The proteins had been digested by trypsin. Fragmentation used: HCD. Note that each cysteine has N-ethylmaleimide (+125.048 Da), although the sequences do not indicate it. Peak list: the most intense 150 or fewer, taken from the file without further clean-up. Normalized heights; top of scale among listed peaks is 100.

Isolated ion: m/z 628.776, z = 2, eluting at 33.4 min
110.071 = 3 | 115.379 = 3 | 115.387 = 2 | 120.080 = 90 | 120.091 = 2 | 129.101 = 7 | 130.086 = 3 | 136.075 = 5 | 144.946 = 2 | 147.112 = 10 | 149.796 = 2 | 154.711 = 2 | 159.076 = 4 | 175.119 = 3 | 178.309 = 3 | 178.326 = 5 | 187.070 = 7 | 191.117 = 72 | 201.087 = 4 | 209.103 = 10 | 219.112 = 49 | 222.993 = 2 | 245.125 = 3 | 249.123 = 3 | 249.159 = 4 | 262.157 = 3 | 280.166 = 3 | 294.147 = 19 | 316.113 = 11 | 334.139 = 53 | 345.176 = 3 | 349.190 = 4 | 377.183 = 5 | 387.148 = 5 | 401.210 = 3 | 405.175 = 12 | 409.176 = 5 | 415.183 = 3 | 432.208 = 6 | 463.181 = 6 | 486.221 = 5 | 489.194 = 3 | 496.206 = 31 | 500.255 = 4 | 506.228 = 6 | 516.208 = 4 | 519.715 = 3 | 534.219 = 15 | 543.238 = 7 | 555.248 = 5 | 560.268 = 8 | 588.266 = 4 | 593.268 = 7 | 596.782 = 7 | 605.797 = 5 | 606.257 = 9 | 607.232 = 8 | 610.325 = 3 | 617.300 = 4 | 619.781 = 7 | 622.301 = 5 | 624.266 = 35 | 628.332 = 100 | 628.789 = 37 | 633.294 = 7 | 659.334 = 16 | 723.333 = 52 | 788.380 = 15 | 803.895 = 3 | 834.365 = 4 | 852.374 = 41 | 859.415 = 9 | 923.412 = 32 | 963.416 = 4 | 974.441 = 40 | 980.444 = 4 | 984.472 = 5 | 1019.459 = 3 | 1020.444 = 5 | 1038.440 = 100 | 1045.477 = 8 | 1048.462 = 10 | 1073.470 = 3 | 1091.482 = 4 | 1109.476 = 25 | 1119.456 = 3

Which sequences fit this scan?
FADAEVQSDM[+15.9949]K (prob. 99%)

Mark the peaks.
147.112 is y1, 294.147 is y2, 409.176 is y3, 496.206 is y4, 624.266 is y5, 723.333 is y6, 852.374 is y7, 923.412 is y8, 1038.440 is y9, 1109.476 is y10, 555.248 is y10++, 219.112 is b2, 334.139 is b3, 405.175 is b4, 534.219 is b5, 633.294 is b6, 129.101 is y1-H2O, 130.086 is y1-NH3, 345.176 is y3-CH4SO, 432.208 is y4-CH4SO, 560.268 is y5-CH4SO, 606.257 is y5-H2O, 607.232 is y5-NH3, 659.334 is y6-CH4SO, 788.380 is y7-CH4SO, 834.365 is y7-H2O, 859.415 is y8-CH4SO, 974.441 is y9-CH4SO, 1045.477 is y10-CH4SO, 516.208 is b5-H2O, 191.117 is a2, 377.183 is a4, 506.228 is a5, 159.076 is int(AD-CO), 187.070 is int(AD), 201.087 is int(AE), 316.113 is int(DAE), 387.148 is int(ADAE), 415.183 is int(DAEV), 120.080 is immonium F

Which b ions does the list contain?
b2, b3, b4, b5 and b6.

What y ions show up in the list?
y1, y2, y3, y4, y5, y6, y7, y8, y9 and y10.